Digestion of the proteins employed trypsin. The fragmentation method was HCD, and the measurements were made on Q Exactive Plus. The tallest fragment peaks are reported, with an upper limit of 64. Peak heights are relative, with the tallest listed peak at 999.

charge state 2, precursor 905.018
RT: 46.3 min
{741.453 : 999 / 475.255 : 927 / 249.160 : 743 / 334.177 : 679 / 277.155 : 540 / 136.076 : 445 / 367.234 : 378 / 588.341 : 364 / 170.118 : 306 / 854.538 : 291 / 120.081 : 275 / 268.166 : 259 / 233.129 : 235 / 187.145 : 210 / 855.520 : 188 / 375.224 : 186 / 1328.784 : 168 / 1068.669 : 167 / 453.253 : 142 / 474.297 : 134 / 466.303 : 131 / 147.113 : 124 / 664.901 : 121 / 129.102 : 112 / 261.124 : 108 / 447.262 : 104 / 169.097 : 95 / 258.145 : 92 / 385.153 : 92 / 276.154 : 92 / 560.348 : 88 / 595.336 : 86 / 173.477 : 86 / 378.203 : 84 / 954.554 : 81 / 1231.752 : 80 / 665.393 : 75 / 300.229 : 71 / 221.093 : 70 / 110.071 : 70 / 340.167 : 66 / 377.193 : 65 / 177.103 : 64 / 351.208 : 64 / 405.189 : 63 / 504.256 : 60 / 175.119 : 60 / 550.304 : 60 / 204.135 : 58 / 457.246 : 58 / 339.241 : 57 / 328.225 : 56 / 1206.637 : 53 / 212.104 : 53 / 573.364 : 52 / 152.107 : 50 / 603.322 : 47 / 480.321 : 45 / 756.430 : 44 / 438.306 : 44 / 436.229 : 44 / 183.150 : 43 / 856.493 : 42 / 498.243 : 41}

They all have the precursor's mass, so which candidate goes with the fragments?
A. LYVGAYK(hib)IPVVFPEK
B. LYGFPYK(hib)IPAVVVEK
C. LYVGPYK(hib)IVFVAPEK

B (LYGFPYK(hib)IPAVVVEK). Tally of matched b and y ions: 3 for A, 12 for B and 3 for C.

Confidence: 90%
Identified fragments:
imm F	120.081
y1-H2O	129.102
imm Y	136.076
y1	147.113
internal PA	169.097
internal YG	221.093
internal PY-CO	233.129
a2	249.160
y2-H2O	258.145
internal PY	261.124
internal PAV	268.166
y2	276.154
b2	277.155
internal K(hib)I-CO	300.229
internal K(hib)I	328.225
b3	334.177
internal PAVV	367.234
y3	375.224
internal YK(hib)	378.203
internal PAVVV	466.303
y4	474.297
internal PYK(hib)	475.255
y5	573.364
internal PYK(hib)I	588.341
y11^2+	664.901
y7	741.453
internal PYK(hib)IPA	756.430
y8	854.538
y9	1068.669
y11	1328.784